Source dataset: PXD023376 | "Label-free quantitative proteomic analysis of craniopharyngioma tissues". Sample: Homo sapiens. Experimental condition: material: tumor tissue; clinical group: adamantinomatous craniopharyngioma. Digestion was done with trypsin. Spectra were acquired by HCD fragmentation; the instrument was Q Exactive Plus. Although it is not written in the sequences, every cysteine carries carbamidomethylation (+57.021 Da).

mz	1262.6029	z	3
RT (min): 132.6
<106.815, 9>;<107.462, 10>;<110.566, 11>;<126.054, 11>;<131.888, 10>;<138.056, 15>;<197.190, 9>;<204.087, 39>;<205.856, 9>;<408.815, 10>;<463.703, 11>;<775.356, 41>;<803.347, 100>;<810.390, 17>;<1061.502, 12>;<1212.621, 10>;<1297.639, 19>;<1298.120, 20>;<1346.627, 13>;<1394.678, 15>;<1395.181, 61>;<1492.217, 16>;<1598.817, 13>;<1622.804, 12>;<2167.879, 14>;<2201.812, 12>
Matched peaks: none made
Peptide: no reliable match
Observed mass: 3784.787 Da